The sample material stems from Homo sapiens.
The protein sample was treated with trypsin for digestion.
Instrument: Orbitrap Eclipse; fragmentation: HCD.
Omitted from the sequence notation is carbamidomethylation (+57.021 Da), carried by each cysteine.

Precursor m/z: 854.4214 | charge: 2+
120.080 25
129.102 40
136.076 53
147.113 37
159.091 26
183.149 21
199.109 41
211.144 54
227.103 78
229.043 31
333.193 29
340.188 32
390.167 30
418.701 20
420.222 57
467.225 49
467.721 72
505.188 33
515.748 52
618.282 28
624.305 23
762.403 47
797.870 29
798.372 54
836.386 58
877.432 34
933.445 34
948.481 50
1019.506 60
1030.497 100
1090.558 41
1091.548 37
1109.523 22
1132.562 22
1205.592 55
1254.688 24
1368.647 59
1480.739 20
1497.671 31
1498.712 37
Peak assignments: 227.10 int. PE | 1019.51 y10 | 1368.65 y13 | 420.22 y3 | 1205.59 y12 | 798.37 y15++ iso1 | 211.14 b2 | 136.08 Y immonium | 948.48 y9 | 762.40 y7 | 199.11 int. PE-CO | 1090.56 y11 | 129.10 y1-H2O | 147.11 y1 | 877.43 y8 | 340.19 b3 | 1497.67 y14 | 390.17 int. PEY | 797.87 y15++ | 333.19 y2 | 618.28 b5 | 159.09 W immonium | 183.15 a2
Putative IDs:
1) LPEYDAAADGATISWK: 90%
Modified residues: none
Formula: C77H114N18O26
Theoretical neutral mass: 1706.8152 Da
Precursor error: +7.7 ppm
Intensity explained: 60%
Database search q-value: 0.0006
From protein: Kalirin (KALRN, O60229)
Taxon: Homo sapiens
Residues the ladder does not order: G10-I13